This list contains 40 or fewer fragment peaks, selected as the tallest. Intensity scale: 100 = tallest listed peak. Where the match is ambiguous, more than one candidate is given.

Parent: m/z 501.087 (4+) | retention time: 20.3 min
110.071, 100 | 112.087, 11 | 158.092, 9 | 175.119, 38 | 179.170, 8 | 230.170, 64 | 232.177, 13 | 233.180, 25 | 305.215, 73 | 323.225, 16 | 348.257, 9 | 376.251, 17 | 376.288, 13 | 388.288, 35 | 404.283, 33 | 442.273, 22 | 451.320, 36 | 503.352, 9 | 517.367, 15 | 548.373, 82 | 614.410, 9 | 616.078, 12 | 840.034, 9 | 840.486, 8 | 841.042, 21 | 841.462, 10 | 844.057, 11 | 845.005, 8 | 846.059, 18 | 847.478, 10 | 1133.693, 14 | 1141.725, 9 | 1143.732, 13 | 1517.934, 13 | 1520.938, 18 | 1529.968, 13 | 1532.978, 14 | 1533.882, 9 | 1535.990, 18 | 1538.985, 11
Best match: [+304.2071]-AK[+304.2071]AAAK[+304.2071]PK[+304.2071]
P(correct): 90%
Formula: C67[13C]28H165N15[15N]8O21; Matched intensity: 25%; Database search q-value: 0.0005; Protein match: Histone H1.5 (H1-5, P16401); Protein positions: 177-184; Species: Homo sapiens
Peak identities:
- 548.373: y2
- 305.215: cleaved tag
- 451.320: y1
- 376.251: b1
- 348.257: a1

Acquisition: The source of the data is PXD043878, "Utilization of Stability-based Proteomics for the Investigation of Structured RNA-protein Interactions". The material is from Homo sapiens. Experimental condition: strain: LNCaP; material: nuclear lysate. The protease here was trypsin. MS instrument: Orbitrap Exploris 480 | fragmentation: HCD.